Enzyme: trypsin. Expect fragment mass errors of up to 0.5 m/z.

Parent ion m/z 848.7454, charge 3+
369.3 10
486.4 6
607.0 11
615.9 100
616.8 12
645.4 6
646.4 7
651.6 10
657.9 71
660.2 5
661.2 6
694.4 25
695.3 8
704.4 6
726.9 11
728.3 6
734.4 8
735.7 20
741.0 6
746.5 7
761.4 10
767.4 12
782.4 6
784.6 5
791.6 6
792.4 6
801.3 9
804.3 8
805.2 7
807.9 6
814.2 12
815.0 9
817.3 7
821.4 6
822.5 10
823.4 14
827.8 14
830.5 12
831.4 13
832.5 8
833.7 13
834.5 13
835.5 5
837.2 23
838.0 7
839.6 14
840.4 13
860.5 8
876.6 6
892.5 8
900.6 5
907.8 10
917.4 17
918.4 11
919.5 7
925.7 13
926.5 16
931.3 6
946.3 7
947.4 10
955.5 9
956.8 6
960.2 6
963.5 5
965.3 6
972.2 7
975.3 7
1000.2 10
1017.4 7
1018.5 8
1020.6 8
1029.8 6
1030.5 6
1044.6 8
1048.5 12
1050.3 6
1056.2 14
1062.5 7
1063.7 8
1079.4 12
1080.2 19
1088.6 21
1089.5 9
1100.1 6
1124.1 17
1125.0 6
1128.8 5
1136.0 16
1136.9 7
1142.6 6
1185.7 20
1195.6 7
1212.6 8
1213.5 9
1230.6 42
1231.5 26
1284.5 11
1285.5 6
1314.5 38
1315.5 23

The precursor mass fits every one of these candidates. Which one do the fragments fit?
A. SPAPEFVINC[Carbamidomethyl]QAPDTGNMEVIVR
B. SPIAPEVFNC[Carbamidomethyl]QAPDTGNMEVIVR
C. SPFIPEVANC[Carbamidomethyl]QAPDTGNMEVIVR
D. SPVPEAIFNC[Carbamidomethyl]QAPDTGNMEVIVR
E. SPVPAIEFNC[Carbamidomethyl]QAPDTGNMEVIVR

B; SPIAPEVFNC[Carbamidomethyl]QAPDTGNMEVIVR.

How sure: 0.99
Ion assignments:
- b4+ or y3-H2O+, 369.3
- y4+, 486.4
- y11++, 615.9
- y12++, 651.6
- b12++, 657.9
- b7+, 694.4
- b7+ M+1, 695.3
- y6-H2O+, 728.3
- y6+, 746.5
- b8-H2O+, 823.4
- y7+, 860.5
- y8+, 917.4
- y8+ M+1, 918.4
- b9+, 955.5
- y9+, 1018.5
- b20++ or y19-H2O++, 1079.4
- y19++, 1088.6
- y20++, 1124.1
- b21++, 1136.0
- b22++, 1185.7
- y11+, 1230.6
- y11+ M+1, 1231.5
- b12+, 1314.5
- b12+ M+1, 1315.5